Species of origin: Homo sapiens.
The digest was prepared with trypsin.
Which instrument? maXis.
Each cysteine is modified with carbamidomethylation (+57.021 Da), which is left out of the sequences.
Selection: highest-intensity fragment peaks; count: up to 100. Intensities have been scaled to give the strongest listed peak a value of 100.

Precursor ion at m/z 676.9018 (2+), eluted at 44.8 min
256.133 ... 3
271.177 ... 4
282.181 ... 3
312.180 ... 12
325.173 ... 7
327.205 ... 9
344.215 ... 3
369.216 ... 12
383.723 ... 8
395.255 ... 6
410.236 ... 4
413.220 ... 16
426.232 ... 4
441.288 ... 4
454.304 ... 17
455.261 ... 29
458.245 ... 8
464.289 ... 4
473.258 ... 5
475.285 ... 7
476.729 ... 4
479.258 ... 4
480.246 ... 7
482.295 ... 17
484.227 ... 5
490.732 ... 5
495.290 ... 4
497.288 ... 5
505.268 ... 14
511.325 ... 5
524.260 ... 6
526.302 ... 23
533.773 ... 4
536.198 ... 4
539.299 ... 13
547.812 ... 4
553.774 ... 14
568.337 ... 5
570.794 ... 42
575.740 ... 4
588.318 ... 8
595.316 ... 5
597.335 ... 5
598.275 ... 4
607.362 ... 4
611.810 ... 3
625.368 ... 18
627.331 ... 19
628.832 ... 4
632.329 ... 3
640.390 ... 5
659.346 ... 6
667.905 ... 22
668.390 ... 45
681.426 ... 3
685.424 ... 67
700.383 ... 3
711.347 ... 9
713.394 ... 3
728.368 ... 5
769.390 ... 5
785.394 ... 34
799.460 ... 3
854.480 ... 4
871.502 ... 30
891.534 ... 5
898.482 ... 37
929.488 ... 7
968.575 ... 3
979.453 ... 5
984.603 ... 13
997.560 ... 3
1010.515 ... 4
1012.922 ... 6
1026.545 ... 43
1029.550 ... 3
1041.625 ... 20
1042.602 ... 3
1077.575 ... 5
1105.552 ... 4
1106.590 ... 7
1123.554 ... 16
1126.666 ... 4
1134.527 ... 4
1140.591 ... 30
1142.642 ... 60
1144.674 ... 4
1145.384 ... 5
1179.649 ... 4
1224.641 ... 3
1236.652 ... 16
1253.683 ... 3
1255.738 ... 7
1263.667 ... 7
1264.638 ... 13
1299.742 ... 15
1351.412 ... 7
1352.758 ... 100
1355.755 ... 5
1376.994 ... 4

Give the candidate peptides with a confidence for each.
1. PLTGLWPINTLK (99%)

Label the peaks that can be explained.
y3-NH3 at 344.215, b4 at 369.216, int(PINT) at 426.232, a5 at 454.304, b5-H2O at 464.289, y4 at 475.285, b5 at 482.295, parent-H2O^2+ at 667.905, parent-NH3^2+ at 668.390, y6 at 685.424, y7-NH3 at 854.480, y7 at 871.502, y8 at 984.603, y9 at 1041.625, y10 at 1142.642, y11 at 1255.738